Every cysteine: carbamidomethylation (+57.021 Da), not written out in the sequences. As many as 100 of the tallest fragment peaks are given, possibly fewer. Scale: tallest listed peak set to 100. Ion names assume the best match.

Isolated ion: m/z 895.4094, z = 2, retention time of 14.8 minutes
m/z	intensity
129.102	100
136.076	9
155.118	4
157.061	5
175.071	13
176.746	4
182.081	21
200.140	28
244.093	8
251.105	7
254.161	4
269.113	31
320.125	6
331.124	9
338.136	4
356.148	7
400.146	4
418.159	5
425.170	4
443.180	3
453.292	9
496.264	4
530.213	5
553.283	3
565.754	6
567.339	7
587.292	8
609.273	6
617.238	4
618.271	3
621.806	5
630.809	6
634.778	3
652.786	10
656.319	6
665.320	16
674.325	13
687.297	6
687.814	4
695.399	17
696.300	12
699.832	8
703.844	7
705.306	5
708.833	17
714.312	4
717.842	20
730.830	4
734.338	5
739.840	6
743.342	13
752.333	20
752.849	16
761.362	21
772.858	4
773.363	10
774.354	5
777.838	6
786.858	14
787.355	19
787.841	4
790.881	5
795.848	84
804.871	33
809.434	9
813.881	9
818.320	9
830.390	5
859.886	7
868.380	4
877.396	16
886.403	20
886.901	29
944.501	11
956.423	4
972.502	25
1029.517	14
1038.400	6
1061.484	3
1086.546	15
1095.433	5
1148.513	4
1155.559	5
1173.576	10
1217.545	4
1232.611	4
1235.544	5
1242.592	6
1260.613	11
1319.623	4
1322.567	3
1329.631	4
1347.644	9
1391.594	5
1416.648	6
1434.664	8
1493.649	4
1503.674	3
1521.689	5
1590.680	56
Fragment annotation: y1 182.08; y2 269.11; y3 356.15; y4 443.18; y5 530.21; y6 617.24; y9 818.32; y11 1038.40; y12 1095.43; y15 1493.65; y16 1590.68; y16^2+ 795.85; y17^2+ 859.89; b2 200.14; b4 453.29; b5 567.34; b6 695.40; b8 809.43; b9 972.50; b10 1029.52; b11 1086.55; b12 1173.58; b12^2+ 587.29; b13 1260.61; b13^2+ 630.81; b14 1347.64; b14^2+ 674.33; b15 1434.66; b15^2+ 717.84; b16 1521.69; b16^2+ 761.36; b17^2+ 804.87; y2-18 251.11; y3-18 338.14; y4-18 425.17; b12-18 1155.56; b13-18 1242.59; b13-18^2+ 621.81; b14-18 1329.63; b14-18^2+ 665.32; b15-18 1416.65; b15-18^2+ 708.83; b16-18 1503.67; b16-17^2+ 752.85; a9 944.50; a13 1232.61; prec-18^2+ 886.40; prec-17^2+ 886.90; int(SS-18) 157.06; int(SS) 175.07; int(PR) 254.16; int(PRNQ) 496.26; int(PRNQG) 553.28; Imm-Y 136.08
Best candidate: AKPRNQGGYGGSSSSSSY (secure)
Mods: none
Mass error: +0.9 ppm
Explained intensity: 64%
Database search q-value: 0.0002
Neutral mass: 1788.804 Da
Residues whose order the peaks leave open: none

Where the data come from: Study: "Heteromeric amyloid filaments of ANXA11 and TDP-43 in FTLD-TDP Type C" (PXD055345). The sample under study is from Homo sapiens. Sample conditions: material: prefrontal cortex, sarkosyl-insoluble filament extract; clinical group: FTLD-TDP type C; extract: sarkosyl-insoluble, chymotrypsin digest; fraction: 4. Digested with chymotrypsin. The spectra come from Q Exactive Plus, and fragmentation was by HCD.